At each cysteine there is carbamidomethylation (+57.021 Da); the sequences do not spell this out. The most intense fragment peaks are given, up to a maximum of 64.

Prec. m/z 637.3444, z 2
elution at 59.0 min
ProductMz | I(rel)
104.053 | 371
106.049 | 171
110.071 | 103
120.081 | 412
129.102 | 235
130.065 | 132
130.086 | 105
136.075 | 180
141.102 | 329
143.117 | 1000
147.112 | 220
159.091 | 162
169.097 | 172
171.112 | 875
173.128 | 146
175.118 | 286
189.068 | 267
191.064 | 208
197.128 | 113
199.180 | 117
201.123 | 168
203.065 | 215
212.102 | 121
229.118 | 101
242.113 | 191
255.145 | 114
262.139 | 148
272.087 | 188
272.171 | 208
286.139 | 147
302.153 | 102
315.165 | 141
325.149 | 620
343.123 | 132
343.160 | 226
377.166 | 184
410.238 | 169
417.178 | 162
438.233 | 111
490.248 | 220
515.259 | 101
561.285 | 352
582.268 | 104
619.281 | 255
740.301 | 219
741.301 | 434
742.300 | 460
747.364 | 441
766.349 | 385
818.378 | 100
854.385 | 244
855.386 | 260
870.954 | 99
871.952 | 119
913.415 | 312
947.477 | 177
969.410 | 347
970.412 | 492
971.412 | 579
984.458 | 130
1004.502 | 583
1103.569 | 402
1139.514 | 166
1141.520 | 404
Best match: AVVGSLWAIDDK
Conf.: 0.99
Formula: C58H92N14O18 | Calculated mass: 1272.6714 Da | Precursor neutral mass: 1272.674 Da | Order not fixed by the main ion series: A1-V2, S5-L6
Explained peaks:
- 143.12: a2
- 171.11: b2
- 1004.50: y9
- 747.36: y6
- 1103.57: y10
- 561.29: y5
- 129.10: y1-H2O
- 147.11: y1
- 490.25: y4
- 377.17: y3
- 947.48: y8
- 159.09: imm. W
- 262.14: y2
- 130.09: y1-NH3

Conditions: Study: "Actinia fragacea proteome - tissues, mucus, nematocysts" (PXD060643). Species of origin: Actinia fragacea. The sample: material: nematocysts; extract: SDT buffer protein extract, trypsin digest. Digestion enzyme: trypsin. Run on Q Exactive HF.